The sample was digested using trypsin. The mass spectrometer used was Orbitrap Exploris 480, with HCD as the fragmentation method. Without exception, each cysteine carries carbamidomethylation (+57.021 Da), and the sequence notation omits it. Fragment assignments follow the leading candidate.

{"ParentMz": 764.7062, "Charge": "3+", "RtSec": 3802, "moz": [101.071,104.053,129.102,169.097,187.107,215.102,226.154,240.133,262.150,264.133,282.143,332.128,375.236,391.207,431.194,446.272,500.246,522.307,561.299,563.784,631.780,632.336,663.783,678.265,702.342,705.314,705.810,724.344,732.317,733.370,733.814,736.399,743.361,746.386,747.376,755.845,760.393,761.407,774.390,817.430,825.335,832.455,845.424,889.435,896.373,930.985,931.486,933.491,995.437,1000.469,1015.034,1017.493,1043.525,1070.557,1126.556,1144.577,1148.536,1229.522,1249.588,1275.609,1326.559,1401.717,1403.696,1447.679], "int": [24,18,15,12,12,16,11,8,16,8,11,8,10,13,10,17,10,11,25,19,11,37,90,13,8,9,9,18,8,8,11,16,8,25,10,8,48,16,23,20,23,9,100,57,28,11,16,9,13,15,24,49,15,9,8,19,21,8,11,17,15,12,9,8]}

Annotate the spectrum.
262.150 [y2], 375.236 [y3], 446.272 [y4], 561.299 [y5], 632.336 [y6], 760.393 [y7], 889.435 [y8], 1017.493 [y9], 1148.536 [y10], 1249.588 [y11], 1447.679 [y13], 724.344 [y13++], 391.207 [b3], 774.390 [b8], 845.424 [b9], 1043.525 [b11], 1144.577 [b12], 1275.609 [b13], 702.342 [b14++], 743.361 [y7-NH3], 1000.469 [y9-NH3], 500.246 [y9-H2O++], 1126.556 [b12-H2O], 563.784 [b12-H2O++], 817.430 [a9], 169.097 [int AP], 240.133 [int AAP], 431.194 [int PTTM], 101.071 [Q immonium], 104.053 [M immonium]

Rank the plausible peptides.
AYRPGTGAAPTTMQEQADALSR
Estimated confidence: 0.99
Other candidates: n/a
Another precursor seems to contribute: VDPKPAQPAAAQQTASVQPAPYKAPAATQTVDDVEKK [z=5] - 215.102 [b2], 733.370 [y6], 736.399 [b7], 933.491 [y8], 1401.717 [y13]